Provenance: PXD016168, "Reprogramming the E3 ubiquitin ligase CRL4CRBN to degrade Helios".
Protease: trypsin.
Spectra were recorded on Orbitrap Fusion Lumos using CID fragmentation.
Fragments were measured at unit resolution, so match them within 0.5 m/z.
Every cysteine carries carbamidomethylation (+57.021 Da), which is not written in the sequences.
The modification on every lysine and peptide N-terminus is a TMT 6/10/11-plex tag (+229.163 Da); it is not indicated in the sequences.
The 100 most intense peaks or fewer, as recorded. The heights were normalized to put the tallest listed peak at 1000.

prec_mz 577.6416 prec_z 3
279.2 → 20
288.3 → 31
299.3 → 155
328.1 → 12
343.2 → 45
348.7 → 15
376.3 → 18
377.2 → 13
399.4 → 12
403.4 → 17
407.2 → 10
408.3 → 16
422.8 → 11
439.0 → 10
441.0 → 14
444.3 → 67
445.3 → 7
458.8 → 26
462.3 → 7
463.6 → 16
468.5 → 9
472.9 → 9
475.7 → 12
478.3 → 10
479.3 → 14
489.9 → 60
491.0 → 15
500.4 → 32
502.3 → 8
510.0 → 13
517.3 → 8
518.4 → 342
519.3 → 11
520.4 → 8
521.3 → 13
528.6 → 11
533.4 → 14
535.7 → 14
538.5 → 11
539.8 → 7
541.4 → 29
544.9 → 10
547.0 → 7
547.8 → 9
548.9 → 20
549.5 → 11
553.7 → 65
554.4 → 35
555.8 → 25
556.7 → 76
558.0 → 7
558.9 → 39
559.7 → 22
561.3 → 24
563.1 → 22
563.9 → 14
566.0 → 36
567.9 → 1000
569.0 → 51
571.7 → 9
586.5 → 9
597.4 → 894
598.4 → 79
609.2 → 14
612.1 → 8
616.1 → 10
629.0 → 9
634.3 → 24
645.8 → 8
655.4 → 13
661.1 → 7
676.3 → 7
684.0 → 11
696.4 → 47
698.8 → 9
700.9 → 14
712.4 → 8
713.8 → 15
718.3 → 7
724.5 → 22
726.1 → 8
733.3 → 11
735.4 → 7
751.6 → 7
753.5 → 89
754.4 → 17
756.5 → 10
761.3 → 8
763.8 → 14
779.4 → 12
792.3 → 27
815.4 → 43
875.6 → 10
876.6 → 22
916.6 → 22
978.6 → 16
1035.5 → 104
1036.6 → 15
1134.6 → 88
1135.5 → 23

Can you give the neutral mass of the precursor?
First m/z − 1.00728, then × 3: 1729.903 Da.

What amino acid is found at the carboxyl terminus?
It is arginine (R).

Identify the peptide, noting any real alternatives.
LPTGGCYGVPPDLR
Assignment confidence: 99%
Other possibilities: -

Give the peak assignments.
288.3 (y2+), 500.4 (y4+), 597.4 (y5+), 299.3 (y5++), 696.4 (y6+), 753.5 (y7+), 916.6 (y8+), 458.8 (y8++), 343.2 (b1+), 541.4 (b3+), 815.4 (b6+), 489.9 (b7++), 1035.5 (b8+), 518.4 (b8++), 1134.6 (b9+), 754.4 (y7+ iso1), 1036.6 (b8+ iso1), 1135.5 (b9+ iso1)

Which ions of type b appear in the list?
b1, b3, b6, b7, b8 and b9.